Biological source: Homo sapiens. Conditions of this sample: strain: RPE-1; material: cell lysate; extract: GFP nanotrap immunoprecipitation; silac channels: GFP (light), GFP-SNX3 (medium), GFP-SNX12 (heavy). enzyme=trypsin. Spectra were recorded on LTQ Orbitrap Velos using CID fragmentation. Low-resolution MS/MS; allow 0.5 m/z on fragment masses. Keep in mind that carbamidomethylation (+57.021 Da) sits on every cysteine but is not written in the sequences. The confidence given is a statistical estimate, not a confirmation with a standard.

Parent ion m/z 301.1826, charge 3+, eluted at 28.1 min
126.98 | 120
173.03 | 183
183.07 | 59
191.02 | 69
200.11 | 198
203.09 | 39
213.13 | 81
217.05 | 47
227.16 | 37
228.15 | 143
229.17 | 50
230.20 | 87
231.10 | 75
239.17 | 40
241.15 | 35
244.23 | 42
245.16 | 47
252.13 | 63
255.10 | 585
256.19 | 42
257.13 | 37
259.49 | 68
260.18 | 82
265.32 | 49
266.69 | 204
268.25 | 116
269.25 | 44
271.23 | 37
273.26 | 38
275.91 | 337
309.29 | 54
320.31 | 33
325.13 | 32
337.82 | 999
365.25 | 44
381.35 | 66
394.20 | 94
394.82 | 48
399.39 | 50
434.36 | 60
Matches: {"NLGVHISR(+6.02)": "high, 99%"}
Chemical formula: C32[13C]6H66N14O11
Calculated monoisotopic mass: 900.5237 Da
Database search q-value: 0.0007
Order not shown by the fragments: G3-H5, S7-R8
Marked peaks: 200.11: a2 | 228.15: b2 | 268.25: y2 | 337.82: y6++ | 381.35: y3 | 394.20: y7++